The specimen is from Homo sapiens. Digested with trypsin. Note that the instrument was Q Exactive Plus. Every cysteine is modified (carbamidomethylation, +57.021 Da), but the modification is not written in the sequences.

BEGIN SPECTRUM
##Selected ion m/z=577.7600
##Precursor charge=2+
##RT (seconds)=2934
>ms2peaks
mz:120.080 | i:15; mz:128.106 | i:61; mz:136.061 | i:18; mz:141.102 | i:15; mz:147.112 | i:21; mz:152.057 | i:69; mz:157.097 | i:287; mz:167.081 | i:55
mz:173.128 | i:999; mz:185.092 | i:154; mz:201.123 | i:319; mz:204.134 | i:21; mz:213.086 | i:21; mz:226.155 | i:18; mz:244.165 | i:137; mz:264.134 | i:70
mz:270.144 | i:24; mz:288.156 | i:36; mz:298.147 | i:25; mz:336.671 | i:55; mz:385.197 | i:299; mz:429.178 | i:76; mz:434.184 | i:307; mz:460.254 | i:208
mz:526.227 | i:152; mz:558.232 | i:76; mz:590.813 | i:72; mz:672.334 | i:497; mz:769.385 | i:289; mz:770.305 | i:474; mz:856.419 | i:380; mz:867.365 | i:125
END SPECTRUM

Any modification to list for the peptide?
Yes, the peptide has phosphorylation on S8.

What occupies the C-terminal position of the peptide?
That is lysine (K).

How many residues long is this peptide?
Residues: 10.

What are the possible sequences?
SISPPDFS[+79.9663]PK
Est. probability: 99%

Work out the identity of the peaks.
[(120.080, "imm(F)"), (147.112, "y1"), (157.097, "SP-CO internal"), (167.081, "SP-H2O internal"), (173.128, "a2"), (185.092, "SP internal"), (201.123, "b2"), (213.086, "PD internal"), (226.155, "y2-H2O"), (244.165, "y2"), (270.144, "b3-H2O"), (288.156, "b3"), (336.671, "y6-H3PO4^2"), (385.197, "y7-H3PO4^2"), (434.184, "y7^2"), (460.254, "y4-H3PO4"), (558.232, "y4"), (672.334, "y6-H3PO4"), (769.385, "y7-H3PO4"), (770.305, "y6"), (856.419, "y8-H3PO4"), (867.365, "y7")]

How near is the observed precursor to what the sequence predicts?
We calculate m/z 577.7601, so the error is -0.2 ppm.

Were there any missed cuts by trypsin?
None were missed.

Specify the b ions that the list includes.
b2 and b3.